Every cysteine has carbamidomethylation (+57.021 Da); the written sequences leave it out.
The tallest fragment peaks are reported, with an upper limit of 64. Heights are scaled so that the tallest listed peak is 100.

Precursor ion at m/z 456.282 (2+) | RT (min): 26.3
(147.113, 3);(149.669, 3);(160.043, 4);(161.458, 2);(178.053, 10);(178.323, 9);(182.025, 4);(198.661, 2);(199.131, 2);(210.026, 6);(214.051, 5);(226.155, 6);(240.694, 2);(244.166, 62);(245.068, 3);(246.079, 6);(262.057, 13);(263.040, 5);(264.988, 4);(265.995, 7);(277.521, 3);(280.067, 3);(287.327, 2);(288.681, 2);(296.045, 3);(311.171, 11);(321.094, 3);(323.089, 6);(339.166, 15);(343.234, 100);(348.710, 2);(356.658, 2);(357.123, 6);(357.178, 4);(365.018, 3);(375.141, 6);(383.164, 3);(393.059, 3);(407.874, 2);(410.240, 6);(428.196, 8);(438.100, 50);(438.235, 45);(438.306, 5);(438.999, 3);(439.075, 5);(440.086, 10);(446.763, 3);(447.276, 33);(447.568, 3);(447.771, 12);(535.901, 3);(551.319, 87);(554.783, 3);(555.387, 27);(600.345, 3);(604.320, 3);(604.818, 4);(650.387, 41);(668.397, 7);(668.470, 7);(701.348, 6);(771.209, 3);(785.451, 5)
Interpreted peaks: 147.113 -> y1, 244.166 -> y2, 343.234 -> y3, 555.387 -> y5, 668.470 -> y6, 357.178 -> b3, 668.397 -> b6, 226.155 -> y2-H2O, 438.306 -> y4-H2O, 339.166 -> b3-H2O, 438.235 -> b4-H2O, 551.319 -> b5-H2O, 650.387 -> b6-H2O, 447.276 -> prec-H2O 2+, 447.771 -> prec-NH3 2+
Peptide call: ENIVLVPK
P(correct): 98%
Calculated mass: 910.5488 Da
Bonds covered: 5 of 7
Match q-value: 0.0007
Measured neutral mass: 910.549 Da

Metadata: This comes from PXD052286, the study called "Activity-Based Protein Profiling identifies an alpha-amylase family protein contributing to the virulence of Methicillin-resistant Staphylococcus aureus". Derived from Staphylococcus aureus. Experimental condition: strain: USA300 JE2; material: cells; medium: tryptic soy agar with 100 mM MgCl2; time: 24 h growth; extract: streptavidin enrichment of probe-labelled proteins. Proteins were subjected to digestion with trypsin. Instrument = LTQ Orbitrap; fragmentation = CID.